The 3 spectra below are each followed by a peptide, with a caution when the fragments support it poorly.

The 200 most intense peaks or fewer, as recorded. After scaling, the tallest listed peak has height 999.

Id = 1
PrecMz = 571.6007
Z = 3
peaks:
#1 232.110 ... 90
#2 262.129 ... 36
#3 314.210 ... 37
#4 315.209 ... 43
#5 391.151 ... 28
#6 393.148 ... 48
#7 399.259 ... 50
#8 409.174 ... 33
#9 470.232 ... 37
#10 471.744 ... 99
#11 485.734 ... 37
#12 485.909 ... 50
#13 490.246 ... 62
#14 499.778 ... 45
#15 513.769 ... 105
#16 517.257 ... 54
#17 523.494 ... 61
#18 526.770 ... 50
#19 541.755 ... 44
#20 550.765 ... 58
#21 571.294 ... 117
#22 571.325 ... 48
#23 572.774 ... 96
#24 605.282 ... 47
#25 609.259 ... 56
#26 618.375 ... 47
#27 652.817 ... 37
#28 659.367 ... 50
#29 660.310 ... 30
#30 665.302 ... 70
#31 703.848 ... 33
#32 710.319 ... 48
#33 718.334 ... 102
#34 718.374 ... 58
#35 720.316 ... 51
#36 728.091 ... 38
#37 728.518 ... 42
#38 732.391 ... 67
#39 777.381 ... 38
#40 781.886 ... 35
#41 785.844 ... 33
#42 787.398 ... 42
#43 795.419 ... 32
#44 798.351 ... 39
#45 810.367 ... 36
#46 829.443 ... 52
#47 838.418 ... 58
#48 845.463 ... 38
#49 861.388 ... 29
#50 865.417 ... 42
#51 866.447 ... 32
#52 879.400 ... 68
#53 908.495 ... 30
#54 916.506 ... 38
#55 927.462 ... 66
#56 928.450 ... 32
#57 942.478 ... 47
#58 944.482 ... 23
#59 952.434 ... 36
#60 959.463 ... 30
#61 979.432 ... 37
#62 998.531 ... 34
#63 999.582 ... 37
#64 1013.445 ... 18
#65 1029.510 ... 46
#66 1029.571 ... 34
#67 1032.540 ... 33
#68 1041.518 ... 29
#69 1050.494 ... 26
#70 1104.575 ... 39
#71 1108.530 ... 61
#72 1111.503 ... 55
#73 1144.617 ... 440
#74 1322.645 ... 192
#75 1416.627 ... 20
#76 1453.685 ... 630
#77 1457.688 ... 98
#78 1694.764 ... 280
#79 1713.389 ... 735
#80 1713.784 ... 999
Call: no peptide assigned

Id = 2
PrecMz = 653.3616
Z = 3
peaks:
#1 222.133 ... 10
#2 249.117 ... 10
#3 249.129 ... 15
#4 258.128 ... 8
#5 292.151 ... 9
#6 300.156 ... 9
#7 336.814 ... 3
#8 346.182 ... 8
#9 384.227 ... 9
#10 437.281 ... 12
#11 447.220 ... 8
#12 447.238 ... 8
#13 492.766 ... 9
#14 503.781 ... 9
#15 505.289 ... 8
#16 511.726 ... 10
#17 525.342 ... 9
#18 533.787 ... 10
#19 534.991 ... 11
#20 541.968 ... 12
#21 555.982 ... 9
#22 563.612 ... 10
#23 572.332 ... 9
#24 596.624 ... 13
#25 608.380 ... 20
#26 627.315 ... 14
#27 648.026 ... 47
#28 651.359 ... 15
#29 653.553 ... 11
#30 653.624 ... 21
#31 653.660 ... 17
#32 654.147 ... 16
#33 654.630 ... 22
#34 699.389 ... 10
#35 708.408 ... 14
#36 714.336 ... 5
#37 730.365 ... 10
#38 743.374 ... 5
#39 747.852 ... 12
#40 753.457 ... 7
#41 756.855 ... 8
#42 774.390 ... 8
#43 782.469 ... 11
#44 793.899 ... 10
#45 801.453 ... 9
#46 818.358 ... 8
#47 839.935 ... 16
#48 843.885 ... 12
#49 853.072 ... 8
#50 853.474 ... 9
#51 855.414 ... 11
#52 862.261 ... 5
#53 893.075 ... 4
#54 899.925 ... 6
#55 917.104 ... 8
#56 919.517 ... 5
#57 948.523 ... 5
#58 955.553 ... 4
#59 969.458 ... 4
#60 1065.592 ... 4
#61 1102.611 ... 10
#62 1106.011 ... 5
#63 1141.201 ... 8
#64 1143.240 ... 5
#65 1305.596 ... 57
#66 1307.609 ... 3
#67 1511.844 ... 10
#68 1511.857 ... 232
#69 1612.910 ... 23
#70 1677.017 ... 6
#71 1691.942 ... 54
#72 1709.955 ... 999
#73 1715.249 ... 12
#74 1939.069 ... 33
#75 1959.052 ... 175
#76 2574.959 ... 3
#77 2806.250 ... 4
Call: TFPTPIAKPPVFTGK[hydroxyisobutyryl]DR (prob. 30%) / other (prob. 70%)
Peak assignments: 651.359 [y(11)++]; 1511.857 [y(13)]; 1612.910 [y(14)]; 1709.955 [y(15)]; 346.182 [b(3)]; 447.220 [b(4)]; 699.389 [b(13)++]; 1691.942 [y(15)-H2O]; 608.380 [internal PTPIAK]

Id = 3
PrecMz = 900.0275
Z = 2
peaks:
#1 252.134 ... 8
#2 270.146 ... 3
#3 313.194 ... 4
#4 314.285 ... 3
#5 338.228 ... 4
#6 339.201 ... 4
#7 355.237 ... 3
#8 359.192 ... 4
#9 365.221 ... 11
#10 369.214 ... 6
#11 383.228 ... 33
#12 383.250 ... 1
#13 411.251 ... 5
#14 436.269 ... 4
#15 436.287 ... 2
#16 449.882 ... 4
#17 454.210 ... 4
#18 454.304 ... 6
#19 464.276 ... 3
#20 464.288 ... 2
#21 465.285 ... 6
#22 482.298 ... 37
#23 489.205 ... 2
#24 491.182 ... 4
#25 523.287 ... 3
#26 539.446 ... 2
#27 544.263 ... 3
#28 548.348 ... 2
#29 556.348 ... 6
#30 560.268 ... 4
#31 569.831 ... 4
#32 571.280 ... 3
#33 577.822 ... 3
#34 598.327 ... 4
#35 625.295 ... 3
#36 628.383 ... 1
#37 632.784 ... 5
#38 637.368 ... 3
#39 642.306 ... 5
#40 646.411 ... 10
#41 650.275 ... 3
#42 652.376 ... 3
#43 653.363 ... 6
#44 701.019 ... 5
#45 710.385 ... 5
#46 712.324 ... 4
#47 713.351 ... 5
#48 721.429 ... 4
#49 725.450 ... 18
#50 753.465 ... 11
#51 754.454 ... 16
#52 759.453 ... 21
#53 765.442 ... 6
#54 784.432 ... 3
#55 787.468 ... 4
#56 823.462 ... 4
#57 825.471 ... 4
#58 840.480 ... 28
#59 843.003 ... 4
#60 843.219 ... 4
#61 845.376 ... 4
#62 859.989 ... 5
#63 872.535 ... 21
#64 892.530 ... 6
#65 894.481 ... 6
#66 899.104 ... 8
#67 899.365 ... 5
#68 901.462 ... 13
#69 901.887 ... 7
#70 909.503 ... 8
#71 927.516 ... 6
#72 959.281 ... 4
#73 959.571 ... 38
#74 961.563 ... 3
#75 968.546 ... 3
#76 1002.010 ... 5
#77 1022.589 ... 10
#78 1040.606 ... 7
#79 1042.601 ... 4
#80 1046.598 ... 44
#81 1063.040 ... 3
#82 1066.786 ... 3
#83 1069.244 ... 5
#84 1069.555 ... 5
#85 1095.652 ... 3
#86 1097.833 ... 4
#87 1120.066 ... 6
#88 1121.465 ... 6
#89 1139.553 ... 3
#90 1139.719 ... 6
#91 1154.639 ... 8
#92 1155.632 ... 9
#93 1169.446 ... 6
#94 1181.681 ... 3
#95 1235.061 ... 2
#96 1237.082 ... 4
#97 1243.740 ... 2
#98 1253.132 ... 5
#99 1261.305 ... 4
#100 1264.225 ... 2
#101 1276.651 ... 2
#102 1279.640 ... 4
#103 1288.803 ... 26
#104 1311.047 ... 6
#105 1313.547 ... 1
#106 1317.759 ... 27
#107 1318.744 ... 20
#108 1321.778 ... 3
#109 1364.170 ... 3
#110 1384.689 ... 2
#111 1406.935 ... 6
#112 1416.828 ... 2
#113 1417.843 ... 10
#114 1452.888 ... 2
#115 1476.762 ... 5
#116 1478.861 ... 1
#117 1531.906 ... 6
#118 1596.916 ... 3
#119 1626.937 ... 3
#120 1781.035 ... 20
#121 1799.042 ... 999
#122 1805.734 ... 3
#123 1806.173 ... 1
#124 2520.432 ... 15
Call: APTIVGK[hydroxyisobutyryl]SSLNPILFR (prob. 40%) / other (prob. 60%)
Peak assignments: 548.348 [y(4)]; 759.453 [y(6)]; 872.535 [y(7)]; 959.571 [y(8)]; 1046.598 [y(9)]; 1317.759 [y(11)]; 1416.828 [y(12)]; 270.146 [b(3)]; 383.228 [b(4)]; 482.298 [b(5)]; 840.480 [b(8)]; 927.516 [b(9)]; 1040.606 [b(10)]; 1154.639 [b(11)]; 577.822 [b(11)++]; 628.383 [y(5)-NH3]; 252.134 [b(3)-H2O]; 365.221 [b(4)-H2O]; 464.288 [b(5)-H2O]; 823.462 [b(8)-NH3]; 909.503 [b(9)-H2O]; 1022.589 [b(10)-H2O]; 355.237 [a(4)]; 454.304 [a(5)]; 1799.042 [p]

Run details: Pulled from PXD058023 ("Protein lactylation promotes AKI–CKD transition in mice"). Derived from Mus musculus. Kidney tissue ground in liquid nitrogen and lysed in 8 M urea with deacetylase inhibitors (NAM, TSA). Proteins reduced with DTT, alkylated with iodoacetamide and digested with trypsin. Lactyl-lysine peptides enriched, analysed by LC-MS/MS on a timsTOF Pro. The protein sample was treated with trypsin for digestion. The spectra were recorded on timsTOF Pro. The peak lists were processed by MaxQuant, which moves fragments of known charge to their 1+ m/z.